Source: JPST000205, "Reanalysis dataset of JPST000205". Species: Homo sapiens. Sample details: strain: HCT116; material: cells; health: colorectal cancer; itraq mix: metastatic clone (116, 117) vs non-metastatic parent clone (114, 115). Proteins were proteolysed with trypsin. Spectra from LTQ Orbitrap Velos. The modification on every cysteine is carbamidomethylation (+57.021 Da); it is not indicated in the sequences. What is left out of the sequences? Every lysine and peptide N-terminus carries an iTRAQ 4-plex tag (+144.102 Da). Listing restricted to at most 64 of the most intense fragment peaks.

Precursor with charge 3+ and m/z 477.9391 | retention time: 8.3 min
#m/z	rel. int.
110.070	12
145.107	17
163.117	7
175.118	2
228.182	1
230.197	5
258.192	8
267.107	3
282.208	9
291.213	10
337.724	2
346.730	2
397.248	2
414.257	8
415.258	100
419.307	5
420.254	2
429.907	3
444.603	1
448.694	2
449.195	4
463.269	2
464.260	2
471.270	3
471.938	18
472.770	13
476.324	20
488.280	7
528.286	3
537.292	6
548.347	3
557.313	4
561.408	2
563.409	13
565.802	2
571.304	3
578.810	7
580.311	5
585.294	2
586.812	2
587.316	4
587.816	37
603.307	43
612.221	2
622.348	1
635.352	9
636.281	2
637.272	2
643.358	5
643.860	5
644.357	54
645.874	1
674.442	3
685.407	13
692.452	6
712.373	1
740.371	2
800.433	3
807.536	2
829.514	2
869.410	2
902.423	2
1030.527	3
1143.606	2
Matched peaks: 291.213 [y1], 563.409 [y2], 282.208 [y2^2+], 692.452 [y3], 346.730 [y3^2+], 829.514 [y4], 415.258 [y4^2+], 472.770 [y5^2+], 537.292 [y6^2+], 587.816 [y7^2+], 258.192 [b1], 488.280 [b3], 603.307 [b4], 740.371 [b5], 869.410 [b6], 571.304 [b7^2+], 674.442 [y3-18], 337.724 [y3-18^2+], 464.260 [y5-17^2+], 528.286 [y6-18^2+], 578.810 [y7-18^2+], 585.294 [b4-18], 230.197 [a1], 712.373 [a5], 471.938 [p-18^3+], 267.107 [int(HE)], 110.070 [immonium H], 145.107 [whole tag]
Top candidate: ITEDHEKK
Match confidence: secure, 99%
Competing matches: n/a
Theoretical neutral mass: 1430.8095 Da | Mass error: -9.8 ppm | Bond coverage: 7 of 7 | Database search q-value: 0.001 | Source protein: Ribosome production factor 2 homolog (RPF2, Q9H7B2) | Position in protein: 292-299 | Measured neutral mass: 1430.795 Da | Order not shown by the fragments: none